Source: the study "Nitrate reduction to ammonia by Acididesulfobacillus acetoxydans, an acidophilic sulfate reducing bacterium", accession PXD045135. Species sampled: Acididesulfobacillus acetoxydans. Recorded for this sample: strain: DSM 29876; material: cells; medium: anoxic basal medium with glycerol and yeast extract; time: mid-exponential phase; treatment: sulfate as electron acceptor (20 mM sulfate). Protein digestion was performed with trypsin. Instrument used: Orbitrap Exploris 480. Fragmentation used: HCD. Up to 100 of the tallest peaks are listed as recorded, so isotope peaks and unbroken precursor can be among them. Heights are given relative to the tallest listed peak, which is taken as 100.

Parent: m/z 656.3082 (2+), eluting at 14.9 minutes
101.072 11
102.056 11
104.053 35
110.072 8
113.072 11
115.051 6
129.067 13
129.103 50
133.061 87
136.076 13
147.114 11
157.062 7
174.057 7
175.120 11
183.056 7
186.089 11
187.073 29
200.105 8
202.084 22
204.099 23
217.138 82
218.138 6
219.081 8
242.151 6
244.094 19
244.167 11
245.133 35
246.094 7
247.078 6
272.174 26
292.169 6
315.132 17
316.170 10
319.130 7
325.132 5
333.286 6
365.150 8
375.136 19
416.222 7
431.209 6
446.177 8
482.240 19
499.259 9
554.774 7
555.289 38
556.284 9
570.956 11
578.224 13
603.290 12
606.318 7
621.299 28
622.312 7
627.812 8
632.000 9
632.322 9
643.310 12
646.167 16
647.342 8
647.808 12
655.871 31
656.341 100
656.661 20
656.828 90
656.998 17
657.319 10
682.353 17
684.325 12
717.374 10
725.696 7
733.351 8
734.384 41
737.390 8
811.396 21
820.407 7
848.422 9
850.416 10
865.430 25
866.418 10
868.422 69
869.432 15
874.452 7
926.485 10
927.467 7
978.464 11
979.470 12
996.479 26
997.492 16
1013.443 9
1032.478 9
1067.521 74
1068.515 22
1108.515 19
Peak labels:
y1 133.061
y2 204.099
y3 319.130
y6 578.224
b2 202.084
b3 365.150
b5 621.299
b6 734.384
b7 865.430
b10 1108.515
y1-H2O 115.051
y2-H2O 186.089
y2-NH3 187.073
b5-H2O 603.290
b6-NH3 717.374
internal-GAD 244.094
internal-GADA 315.132
internal-MGAD 375.136
imm(Q) 101.072
imm(M) 104.053
imm(Y) 136.076
Interpretation: SNYKQIMGADAN
Confidence in the match: 0.99
Lower-ranked matches: none found
Elemental formula: C54H86N16O20S
Cleavages seen: 8 of 11
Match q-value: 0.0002
Protein: Periplasmic binding protein domain (DEACI_2058, A0A8S0WFV9)
Another precursor seems to contribute: MIAQGETVSYGR [z=2] - y1 175.120, b2 245.133, b3 316.170, y4 482.240, y6 682.353, y7 811.396, y8 868.422, y9 996.479, y10 1067.521